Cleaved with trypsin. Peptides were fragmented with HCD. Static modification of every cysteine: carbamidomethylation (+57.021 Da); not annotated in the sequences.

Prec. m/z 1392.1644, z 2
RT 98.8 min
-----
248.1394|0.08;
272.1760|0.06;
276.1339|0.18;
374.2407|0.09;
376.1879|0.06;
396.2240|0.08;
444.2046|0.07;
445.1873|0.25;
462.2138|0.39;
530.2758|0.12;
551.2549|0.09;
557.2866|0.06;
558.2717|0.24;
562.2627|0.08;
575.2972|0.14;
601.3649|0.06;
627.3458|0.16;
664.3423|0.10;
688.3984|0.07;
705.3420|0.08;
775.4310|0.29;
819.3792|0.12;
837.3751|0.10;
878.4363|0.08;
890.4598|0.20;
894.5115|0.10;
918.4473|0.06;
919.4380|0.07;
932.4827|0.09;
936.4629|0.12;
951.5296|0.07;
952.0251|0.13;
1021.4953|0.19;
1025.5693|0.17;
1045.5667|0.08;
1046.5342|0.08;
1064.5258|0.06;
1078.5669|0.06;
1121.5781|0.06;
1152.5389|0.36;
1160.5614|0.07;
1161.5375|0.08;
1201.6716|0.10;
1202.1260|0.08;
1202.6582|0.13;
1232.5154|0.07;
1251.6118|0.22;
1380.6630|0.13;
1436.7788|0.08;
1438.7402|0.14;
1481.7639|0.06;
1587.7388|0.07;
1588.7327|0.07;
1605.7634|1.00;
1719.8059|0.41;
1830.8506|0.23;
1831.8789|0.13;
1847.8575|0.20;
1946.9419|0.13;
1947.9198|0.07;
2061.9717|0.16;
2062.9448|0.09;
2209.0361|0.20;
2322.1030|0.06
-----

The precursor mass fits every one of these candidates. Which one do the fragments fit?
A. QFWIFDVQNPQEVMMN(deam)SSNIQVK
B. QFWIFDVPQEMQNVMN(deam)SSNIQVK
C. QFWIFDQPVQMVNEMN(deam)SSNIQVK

A; QFWIFDVQNPQEVMMN(deam)SSNIQVK.

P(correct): 99%
What each peak is: a2 248.1394, b2 276.1339, y3 374.2407, int(IFD) 376.1879, b3-H2O 444.2046, b3-NH3 445.1873, b3 462.2138, b4-H2O 557.2866, b4-NH3 558.2717, int(WIFD) 562.2627, b4 575.2972, y5 601.3649, y6 688.3984, b5-NH3 705.3420, y7 775.4310, b6-H2O 819.3792, y8 890.4598, b7-H2O 918.4473, b7-NH3 919.4380, b7 936.4629, y9 1021.4953, b8 1064.5258, y10 1152.5389, b9-H2O 1160.5614, y11 1251.6118, y12 1380.6630, y14-H2O 1587.7388, y14-NH3 1588.7327, y14 1605.7634, y15 1719.8059, y16-NH3 1830.8506, y16 1847.8575, y17 1946.9419, y18 2061.9717, y19 2209.0361, y20 2322.1030